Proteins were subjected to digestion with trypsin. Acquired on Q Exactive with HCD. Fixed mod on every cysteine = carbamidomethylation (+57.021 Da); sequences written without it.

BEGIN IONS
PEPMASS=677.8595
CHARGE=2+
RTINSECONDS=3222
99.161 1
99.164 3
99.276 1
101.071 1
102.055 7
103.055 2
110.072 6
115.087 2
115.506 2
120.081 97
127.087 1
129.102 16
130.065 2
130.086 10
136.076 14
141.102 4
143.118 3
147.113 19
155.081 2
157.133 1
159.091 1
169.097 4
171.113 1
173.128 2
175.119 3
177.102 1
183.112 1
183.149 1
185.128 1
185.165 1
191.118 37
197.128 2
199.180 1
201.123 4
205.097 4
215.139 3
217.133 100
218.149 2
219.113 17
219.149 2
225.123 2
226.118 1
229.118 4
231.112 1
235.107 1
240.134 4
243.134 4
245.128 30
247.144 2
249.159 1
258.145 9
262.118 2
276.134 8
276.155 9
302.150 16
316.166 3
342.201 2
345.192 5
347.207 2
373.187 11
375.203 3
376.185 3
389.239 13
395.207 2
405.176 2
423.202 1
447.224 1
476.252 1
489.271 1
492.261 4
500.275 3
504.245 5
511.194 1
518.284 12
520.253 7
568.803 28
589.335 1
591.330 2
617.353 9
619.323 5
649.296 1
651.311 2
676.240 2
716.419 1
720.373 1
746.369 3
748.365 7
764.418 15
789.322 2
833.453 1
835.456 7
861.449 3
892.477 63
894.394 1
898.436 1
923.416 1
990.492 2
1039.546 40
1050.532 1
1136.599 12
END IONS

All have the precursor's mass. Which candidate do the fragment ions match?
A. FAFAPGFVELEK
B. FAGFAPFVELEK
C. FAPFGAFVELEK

Answer: C

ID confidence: 0.99
Assigned peaks: 102.06 immonium E | 120.08 immonium F | 129.10 y1-H2O | 130.09 y1-NH3 | 141.10 int(AP-CO) | 147.11 y1 | 169.10 int(AP) | 177.10 int(FG-CO) | 191.12 a2 | 201.12 int(VE-CO) | 205.10 int(FG) | 215.14 int(EL-CO) | 217.13 int(PF-CO) | 219.11 b2 | 219.15 int(FV-CO) | 225.12 int(EL-H2O) | 229.12 int(VE) | 243.13 int(EL) | 245.13 int(PF) | 247.14 int(FV) | 258.15 y2-H2O | 276.13 int(FGA) | 276.16 y2 | 302.15 int(PFG) | 316.17 b3 | 342.20 int(VEL) | 373.19 int(APFG) | 375.20 int(GAFV) | 376.19 int(FVE) | 389.24 y3 | 423.20 int(FGAF) | 447.22 int(AFVE) | 489.27 int(FVEL) | 492.26 a5 | 500.28 y4-H2O | 518.28 y4 | 520.25 b5 | 568.80 y10(2+) | 617.35 y5 | 619.32 int(PFGAFV) | 764.42 y6 | 835.46 y7 | 892.48 y8 | 1039.55 y9 | 1136.60 y10